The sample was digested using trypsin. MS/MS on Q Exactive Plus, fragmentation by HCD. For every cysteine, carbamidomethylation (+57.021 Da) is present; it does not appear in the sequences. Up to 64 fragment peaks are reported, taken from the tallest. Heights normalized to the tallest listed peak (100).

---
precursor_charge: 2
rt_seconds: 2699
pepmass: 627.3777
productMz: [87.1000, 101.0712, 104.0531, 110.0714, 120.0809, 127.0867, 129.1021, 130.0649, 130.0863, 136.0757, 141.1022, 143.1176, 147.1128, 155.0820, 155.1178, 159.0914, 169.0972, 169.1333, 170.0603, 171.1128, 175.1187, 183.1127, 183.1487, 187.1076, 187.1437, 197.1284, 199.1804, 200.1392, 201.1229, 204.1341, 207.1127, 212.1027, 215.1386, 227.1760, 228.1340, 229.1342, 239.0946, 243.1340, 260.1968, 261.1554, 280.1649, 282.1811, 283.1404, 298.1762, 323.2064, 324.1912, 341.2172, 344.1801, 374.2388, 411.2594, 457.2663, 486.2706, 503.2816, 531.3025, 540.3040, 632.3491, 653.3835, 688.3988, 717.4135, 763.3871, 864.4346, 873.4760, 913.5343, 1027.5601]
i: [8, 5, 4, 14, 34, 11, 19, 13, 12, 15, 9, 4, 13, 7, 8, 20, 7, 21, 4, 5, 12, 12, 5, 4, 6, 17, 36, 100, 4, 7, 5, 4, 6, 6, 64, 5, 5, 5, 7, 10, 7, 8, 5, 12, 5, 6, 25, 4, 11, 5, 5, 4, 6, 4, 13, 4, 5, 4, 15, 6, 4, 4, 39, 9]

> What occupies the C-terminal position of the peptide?
Lysine [K].

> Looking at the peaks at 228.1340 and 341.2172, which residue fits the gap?
The spacing of 113.0832 matches leucine or isoleucine (L/I), whose residue mass is 113.0841.

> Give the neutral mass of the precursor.
The neutral mass is 1252.741 Da, from (m/z − 1.00728) × 2.

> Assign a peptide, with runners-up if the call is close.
{"NLIPVTLELGGK": 0.99}

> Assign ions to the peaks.
y(1) = 147.1128, y(2) = 204.1341, y(3) = 261.1554, y(4) = 374.2388, y(5) = 503.2816, y(7) = 717.4135, y(9) = 913.5343, y(9) 2+ = 457.2663, b(2) = 228.1340, b(3) = 341.2172, y(1)-H2O = 129.1021, y(1)-NH3 = 130.0863, y(2)-NH3 = 187.1076, b(3)-H2O = 323.2064, b(3)-NH3 = 324.1912, a(2) = 200.1392, internal LG-CO = 143.1176, internal PV-CO = 169.1333, internal LG = 171.1128, internal VT-H2O = 183.1127, internal TL-CO = 187.1437, internal PV = 197.1284, internal LI-CO = 199.1804, internal VT = 201.1229, internal TL = 215.1386, internal LI = 227.1760, internal LE = 243.1340, internal PVT-H2O = 280.1649, internal PVT = 298.1762, internal TLE = 344.1801, internal IPVT = 411.2594, internal PVTLE = 540.3040, internal PVTLEL = 653.3835